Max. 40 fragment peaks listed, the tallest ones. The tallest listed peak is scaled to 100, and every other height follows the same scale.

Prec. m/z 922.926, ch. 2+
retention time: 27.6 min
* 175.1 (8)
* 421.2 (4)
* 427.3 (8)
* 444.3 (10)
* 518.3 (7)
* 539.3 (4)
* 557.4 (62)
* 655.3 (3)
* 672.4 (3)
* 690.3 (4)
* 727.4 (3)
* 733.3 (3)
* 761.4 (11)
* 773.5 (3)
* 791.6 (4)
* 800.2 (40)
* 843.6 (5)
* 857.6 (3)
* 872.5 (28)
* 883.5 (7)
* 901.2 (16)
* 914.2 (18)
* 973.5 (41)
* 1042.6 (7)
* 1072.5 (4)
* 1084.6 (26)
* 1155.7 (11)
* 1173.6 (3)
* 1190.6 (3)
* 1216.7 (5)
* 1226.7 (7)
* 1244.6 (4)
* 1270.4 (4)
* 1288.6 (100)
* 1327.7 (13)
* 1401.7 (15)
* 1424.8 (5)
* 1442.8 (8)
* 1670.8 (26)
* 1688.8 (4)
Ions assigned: 175.1 -> y1 +R, 444.3 -> y4 +PGD, 557.4 -> y5 +L, 773.5 -> y7 +TD, 872.5 -> y8 +V, 1084.6 -> y10 +PD, 1155.7 -> y11 +A, 1226.7 -> y12 +A, 1327.7 -> y13 +T, 1442.8 -> y14 +D, 800.2 -> y15^2+ +R, 857.6 -> y16^2+ +D, 518.3 -> b4, 690.3 -> b6 +TA, 761.4 -> b7 +A, 973.5 -> b9 +PD, 1072.5 -> b10 +V, 1173.6 -> b11 +T, 1288.6 -> b12 +D, 1401.7 -> b13 +L, 1670.8 -> b16 +PGD, 427.3 -> y4-17, 539.3 -> y5-18, 1424.8 -> y14-18, 733.3 -> a7, 914.2 -> precursor-18^2+
What it could be:
1) MDRDTAAPDVTDLPGDR (near certain, 99%)
Molecular formula: C74H121N23O30S; Matched intensity: 87%; Bond coverage: 13 of 16; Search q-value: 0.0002; Precursor neutral mass: 1843.837 Da

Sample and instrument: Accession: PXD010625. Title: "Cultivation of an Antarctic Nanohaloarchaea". Recorded for this sample: run type: fraction series; organism: Candidatus Nanohaloarchaeum antarcticus with Halorubrum lacusprofundi (enrichment co-culture); material: cells (whole cell protein extract); extract: SDS-PAGE gel slice, in-gel trypsin digest; fraction: gel slice 52-95 kDa. Protease used: trypsin. The instrument was Orbitrap Fusion Lumos. Fragment m/z values are accurate only to about 0.5.